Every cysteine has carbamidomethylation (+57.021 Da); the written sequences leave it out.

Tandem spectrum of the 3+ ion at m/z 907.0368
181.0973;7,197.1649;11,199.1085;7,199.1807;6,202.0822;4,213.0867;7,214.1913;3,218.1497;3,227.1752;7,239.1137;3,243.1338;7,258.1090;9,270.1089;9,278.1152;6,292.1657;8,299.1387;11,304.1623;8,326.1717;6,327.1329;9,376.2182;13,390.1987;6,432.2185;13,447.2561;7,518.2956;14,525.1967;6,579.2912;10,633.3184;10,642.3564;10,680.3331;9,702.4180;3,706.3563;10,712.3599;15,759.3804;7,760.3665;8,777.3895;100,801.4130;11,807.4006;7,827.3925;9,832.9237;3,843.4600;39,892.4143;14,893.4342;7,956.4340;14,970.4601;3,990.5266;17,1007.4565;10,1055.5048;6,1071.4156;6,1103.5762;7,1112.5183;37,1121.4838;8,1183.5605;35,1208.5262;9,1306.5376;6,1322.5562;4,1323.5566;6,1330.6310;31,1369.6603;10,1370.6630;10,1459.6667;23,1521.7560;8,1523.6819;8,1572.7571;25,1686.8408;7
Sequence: GPDGSEMYAYYYNSNDDPTFQER 99%
Formula: C118H159N29O44S; Monoisotopic mass: 2718.0816 Da; Mass error: +2.5 ppm; Explained intensity: 31%; Cleavages seen: 13 of 22; Protein match: Uncharacterized protein (LMXM_08_0860, E9AMG0); Residues: 46-68; Organism: Leishmania mexicana; Measured neutral mass: 2718.089 Da; Residues the ladder does not order: G1-D3, S5-Y10, E22-R23
Peak assignments:
270.1089	b3+
304.1623	y2+
327.1329	b4+
432.2185	y3+
525.1967	b6-H2O+
579.2912	y4+
680.3331	y5+
759.3804	y6-H2O+
760.3665	y6-NH3+
777.3895	y6+
892.4143	y7+
1007.4565	y8+
1071.4156	b10+
1121.4838	y9+
1208.5262	y10+
1322.5562	y11+
1323.5566	y11+ isotope

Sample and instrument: Sample from Leishmania mexicana MHOM/GT/2001/U1103. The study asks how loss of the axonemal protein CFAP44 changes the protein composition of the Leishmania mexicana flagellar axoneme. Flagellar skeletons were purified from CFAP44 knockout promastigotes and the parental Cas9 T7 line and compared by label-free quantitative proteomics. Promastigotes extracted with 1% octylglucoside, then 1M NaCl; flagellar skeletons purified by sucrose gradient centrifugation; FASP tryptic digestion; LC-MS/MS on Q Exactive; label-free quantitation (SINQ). Recorded for this sample: strain: MHOM/GT/2001/U1103 Cas9 T7; material: flagellar skeletons (axonemes) of promastigotes; genotype: parental (Cas9 T7); extract: detergent- and salt-insoluble flagellar skeleton fraction. Cleavage enzyme: trypsin. Tandem mass spectra were obtained on Q Exactive by means of HCD fragmentation.